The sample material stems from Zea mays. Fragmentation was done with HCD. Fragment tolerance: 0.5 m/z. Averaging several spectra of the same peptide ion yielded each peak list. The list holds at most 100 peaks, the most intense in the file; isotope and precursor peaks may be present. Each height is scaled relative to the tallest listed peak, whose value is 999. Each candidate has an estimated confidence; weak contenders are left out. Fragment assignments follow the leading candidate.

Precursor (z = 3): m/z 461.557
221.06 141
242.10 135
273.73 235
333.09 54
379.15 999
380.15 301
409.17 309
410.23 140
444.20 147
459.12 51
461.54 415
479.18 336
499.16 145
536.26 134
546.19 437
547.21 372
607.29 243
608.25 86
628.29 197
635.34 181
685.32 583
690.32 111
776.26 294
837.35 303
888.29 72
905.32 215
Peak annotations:
273.73,y4(2+)
379.15,b3
380.15,b3 M+1
409.17,y3
444.20,y7-18(2+)
479.18,b8-18(2+) or b8-17(2+)
546.19,y4
607.29,b5
608.25,b5 M+1
690.32,b6-18
776.26,y6
837.35,b7
888.29,y7-17
905.32,y7
Likeliest peptide: HQIVETEHMMK
ID confidence: 99%
Chemical formula: C58H95N17O18S2 | Calculated mass: 1381.6482 Da | Explained intensity: 62%